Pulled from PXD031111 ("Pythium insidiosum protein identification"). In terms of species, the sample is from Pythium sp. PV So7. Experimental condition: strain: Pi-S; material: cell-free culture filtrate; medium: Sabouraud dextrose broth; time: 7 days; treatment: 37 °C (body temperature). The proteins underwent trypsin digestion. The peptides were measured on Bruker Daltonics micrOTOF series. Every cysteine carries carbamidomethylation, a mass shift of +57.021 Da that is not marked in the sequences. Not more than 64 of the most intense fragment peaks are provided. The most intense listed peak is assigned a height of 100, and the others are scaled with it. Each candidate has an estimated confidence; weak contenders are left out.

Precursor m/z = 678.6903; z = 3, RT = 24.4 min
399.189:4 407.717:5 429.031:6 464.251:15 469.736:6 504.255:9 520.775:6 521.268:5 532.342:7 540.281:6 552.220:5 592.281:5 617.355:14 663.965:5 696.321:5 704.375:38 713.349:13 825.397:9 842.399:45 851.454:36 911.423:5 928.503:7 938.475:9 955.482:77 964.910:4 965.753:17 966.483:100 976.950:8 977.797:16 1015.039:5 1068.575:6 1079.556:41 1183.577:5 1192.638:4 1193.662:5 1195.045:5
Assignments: {"617.355": "y5", "704.375": "y6", "851.454": "y7", "966.483": "y8", "1079.556": "y9", "540.281": "y9^2", "1192.638": "y10", "713.349": "b7", "842.399": "b8", "955.482": "b9", "1068.575": "b10", "1183.577": "b11", "696.321": "b7-17", "938.475": "b9-17", "469.736": "b9-17^2"}
ID: GKLDGNQELIDFSLDLEK (confidence 90%)
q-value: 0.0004
Source protein: isocitrate dehydrogenase (NADP(+)) (P43SY_006377, A0AAD5M3P2)
Protein positions: 367-384
Residues the ladder does not order: G1-Q7, L14-K18